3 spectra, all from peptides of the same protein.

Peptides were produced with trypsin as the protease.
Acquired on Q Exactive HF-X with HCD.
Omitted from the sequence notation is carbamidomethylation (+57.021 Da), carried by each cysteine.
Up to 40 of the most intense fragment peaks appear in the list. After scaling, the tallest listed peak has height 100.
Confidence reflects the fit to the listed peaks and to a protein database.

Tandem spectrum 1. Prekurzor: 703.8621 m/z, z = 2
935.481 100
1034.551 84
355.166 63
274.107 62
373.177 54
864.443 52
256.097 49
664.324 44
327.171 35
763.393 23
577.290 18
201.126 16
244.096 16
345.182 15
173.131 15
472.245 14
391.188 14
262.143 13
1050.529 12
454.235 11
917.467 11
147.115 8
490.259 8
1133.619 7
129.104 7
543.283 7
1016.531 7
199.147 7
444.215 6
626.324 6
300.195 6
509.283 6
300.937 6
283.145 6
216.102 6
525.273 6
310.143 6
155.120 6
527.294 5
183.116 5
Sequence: GDTVVATVSSVEDK
Certainty: 99%
Other possibilities: none
Labelled peaks: 147.115: y(1) | 262.143: y(2) | 391.188: y(3) | 490.259: y(4) | 577.290: y(5) | 664.324: y(6) | 763.393: y(7) | 864.443: y(8) | 935.481: y(9) | 1034.551: y(10) | 1133.619: y(11) | 274.107: b(3) | 373.177: b(4) | 472.245: b(5) | 543.283: b(6) | 917.467: b(10) | 1016.531: b(11) | 129.104: y(1)-18 | 256.097: b(3)-18 | 355.166: b(4)-18 | 454.235: b(5)-18 | 525.273: b(6)-18 | 626.324: b(7)-18 | 345.182: a(4) | 173.131: int(TV-28) | 183.116: int(TV-18) | 199.147: int(VV) | 201.126: int(TV) | 300.195: int(TVV)

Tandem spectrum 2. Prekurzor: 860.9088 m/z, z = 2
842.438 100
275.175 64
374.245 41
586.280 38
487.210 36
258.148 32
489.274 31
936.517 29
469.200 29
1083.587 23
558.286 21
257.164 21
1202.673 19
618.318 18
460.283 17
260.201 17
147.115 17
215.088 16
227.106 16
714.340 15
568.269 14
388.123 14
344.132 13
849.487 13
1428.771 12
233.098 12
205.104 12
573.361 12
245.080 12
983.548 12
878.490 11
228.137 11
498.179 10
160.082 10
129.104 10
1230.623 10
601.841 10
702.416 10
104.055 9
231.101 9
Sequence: MTEEM[Oxidation]FSFEIAELK
Certainty: 99%
Other possibilities: none
Labelled peaks: 147.115: y(1) | 260.201: y(2) | 460.283: y(4) | 702.416: y(6) | 849.487: y(7) | 936.517: y(8) | 1083.587: y(9) | 1230.623: y(10) | 233.098: b(2) | 129.104: y(1)-18 | 215.088: b(2)-18 | 344.132: b(3)-18 | 205.104: a(2) | 104.055: imm(M)

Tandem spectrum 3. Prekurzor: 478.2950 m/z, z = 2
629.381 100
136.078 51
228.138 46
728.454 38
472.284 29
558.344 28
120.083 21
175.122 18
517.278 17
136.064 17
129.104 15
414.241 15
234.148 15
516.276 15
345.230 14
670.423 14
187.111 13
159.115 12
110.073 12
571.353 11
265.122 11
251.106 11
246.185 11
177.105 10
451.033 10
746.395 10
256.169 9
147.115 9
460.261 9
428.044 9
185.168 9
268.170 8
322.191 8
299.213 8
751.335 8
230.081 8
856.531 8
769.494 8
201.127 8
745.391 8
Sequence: GGLVANVGIR
Certainty: 99%
Other possibilities: none
Labelled peaks: 175.122: y(1) | 345.230: y(3) | 558.344: y(5) | 629.381: y(6) | 728.454: y(7) | 228.138: b(3)
Likely also present: VSVVVPEVK (2+), giving 147.115: y(1) | 187.111: b(2) | 246.185: y(2) | 472.284: y(4) | 571.353: y(5) | 670.423: y(6) | 769.494: y(7) | 856.531: y(8)

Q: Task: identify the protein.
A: 30S ribosomal protein S1 (rpfA, A0A1D2LUN4, Brochothrix thermosphacta).

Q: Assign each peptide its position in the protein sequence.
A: MTEEMFSFEIAELK (1-14), GDTVVATVSSVEDK (16-29), GGLVANVGIR (115-124).

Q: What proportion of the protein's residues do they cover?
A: Of the 393 residues in the protein, the peptides cover 38, or 10%.